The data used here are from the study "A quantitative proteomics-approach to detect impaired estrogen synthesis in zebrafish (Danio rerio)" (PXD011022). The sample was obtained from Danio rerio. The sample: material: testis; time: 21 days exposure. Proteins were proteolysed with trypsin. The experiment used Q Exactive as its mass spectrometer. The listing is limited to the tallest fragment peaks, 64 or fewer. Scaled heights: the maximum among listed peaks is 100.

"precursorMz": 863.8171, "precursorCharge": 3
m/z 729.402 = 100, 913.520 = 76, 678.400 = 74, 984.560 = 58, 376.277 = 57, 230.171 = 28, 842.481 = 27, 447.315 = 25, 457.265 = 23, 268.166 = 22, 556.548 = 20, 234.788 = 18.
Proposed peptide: [TMT6plex]-AELDALAALTAGLEETLGSSAK[TMT6plex] (0.90)
PTMs: a TMT 6/10/11-plex tag on the N-terminus and a TMT 6/10/11-plex tag on K22 | Elemental formula: C107[13C]8H195N25[15N]2O39 | Matched intensity: 84% | Organism: Danio rerio
Labelled peaks:
- y1, 376.277
- y2, 447.315
- y5, 678.400
- b5, 729.402
- b6, 842.481
- b7, 913.520
- b8, 984.560
- cleaved tag, 230.171